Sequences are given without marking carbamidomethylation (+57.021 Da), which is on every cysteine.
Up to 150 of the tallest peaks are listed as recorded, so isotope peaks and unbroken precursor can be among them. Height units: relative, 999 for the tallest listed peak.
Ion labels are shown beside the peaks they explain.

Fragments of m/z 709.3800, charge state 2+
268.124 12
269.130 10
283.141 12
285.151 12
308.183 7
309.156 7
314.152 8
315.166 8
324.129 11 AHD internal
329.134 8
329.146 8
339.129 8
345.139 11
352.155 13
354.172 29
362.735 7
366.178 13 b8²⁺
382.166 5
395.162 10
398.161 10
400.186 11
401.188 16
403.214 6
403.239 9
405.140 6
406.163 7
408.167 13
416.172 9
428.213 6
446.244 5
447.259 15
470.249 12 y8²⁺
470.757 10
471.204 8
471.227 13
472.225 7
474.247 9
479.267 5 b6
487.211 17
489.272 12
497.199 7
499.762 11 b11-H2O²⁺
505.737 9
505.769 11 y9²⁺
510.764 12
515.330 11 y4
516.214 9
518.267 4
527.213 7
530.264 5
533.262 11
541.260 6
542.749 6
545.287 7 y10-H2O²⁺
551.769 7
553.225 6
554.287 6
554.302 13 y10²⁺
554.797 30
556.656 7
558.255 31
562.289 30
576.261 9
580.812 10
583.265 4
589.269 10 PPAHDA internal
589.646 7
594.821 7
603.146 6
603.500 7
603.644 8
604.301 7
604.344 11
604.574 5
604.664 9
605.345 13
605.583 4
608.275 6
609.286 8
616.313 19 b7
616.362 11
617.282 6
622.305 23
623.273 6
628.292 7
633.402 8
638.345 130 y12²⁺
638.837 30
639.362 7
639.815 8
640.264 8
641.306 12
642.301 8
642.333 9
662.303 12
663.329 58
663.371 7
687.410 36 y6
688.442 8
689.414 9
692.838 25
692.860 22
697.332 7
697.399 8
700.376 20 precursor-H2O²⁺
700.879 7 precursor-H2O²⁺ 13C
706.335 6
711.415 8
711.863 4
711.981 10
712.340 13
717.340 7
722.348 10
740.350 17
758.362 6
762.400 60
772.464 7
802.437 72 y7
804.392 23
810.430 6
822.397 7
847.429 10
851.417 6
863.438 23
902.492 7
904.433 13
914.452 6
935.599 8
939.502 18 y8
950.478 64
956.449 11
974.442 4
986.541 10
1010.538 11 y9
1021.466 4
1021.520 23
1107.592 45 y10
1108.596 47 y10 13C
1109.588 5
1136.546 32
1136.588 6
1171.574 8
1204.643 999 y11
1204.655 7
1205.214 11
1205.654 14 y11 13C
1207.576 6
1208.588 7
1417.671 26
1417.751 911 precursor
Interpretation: AAAPPAHDATLVQR (confidence 99%)
PTMs: none; Formula: C61H100N20O19; Calculated mass: 1416.7474 Da; Error: -1.3 ppm; Bonds covered: 8 of 13; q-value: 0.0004; Protein: AtzE family amidohydrolase (CCNA_02696, A0A0H3CAH9); Location: 96-109; Taxon: Caulobacter vibrioides; Observed mass: 1416.745 Da; Order not fixed by the main ion series: A9-T10, L11-R14

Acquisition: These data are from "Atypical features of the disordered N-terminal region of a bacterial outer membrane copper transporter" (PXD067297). Source species: Caulobacter vibrioides NA1000. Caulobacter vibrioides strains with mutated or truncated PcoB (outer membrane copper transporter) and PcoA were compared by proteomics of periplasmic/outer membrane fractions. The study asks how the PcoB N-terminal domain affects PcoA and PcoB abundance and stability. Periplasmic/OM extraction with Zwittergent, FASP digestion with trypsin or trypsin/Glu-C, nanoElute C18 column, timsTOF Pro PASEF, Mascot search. Conditions of this sample: strain: NA1000; medium: PYE. The protein sample was treated with trypsin for digestion. The spectra were recorded on timsTOF Pro.